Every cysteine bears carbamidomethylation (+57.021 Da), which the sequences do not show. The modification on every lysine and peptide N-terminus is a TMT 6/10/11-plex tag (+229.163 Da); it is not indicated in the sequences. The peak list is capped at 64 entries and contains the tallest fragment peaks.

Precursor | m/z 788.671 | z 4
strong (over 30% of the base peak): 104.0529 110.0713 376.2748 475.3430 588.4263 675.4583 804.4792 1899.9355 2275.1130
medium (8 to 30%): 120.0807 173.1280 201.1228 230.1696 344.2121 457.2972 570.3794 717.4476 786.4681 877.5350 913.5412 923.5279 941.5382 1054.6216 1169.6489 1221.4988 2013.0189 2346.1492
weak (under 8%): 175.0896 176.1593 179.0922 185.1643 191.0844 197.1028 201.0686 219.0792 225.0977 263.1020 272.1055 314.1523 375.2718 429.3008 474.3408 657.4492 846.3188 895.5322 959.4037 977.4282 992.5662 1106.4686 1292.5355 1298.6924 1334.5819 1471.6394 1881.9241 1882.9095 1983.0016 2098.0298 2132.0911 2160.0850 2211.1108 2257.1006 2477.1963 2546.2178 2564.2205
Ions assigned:
  376.2748 y1 +K
  475.3430 y2 +V
  588.4263 y3 +L
  675.4583 y4 +S
  877.5350 y6 +AM
  992.5662 y7 +D
  1983.0016 y15
  2098.0298 y16 +D
  2211.1108 y17 +L
  344.2121 b1 +N
  457.2972 b2 +I
  570.3794 b3 +L
  717.4476 b4 +F
  804.4792 b5 +S
  941.5382 b6 +H
  1054.6216 b7 +L
  1169.6489 b8 +D
  1298.6924 b9 +E
  1899.9355 b14
  2013.0189 b15 +I
  2160.0850 b16 +F
  2275.1130 b17 +D
  2346.1492 b18 +A
  2477.1963 b19 +M
  2564.2205 b20 +S
  657.4492 y4-H2O
  786.4681 b5-H2O
  923.5279 b6-H2O
  1881.9241 b14-H2O
  1882.9095 b14-NH3
  2257.1006 b17-H2O
  2546.2178 b20-H2O
  429.3008 a2
  913.5412 a6
  2132.0911 a16
  173.1280 int SL-CO
  191.0844 int MS-CO
  197.1028 int SH-CO
  201.0686 int MS-H2O
  201.1228 int SL
  219.0792 int MS
  225.0977 int SH
  263.1020 int FD
  104.0529 immonium M
  110.0713 immonium H
  120.0807 immonium F
  230.1696 whole tag
Best match: NILFSHLDENERSDIFDAMSLVK
Match probability: 99%
Modified residues: only the fixed ones
Elemental formula: C134[13C]8H225N33[15N]2O43S
Theoretical neutral mass: 3150.6425 Da
Intensity explained: 94%
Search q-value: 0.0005
Source protein: Cyclic nucleotide-binding domain-containing protein (NEMVEDRAFT_v1g83866, A7RJW7)
Organism: Nematostella vectensis
Observed mass: 3150.655 Da
Order not shown by the fragments: N10-D14

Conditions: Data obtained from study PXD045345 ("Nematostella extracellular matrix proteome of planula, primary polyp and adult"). Sample source (organism): Nematostella vectensis. The protein sample was treated with trypsin for digestion. The experiment used Q Exactive as its mass spectrometer.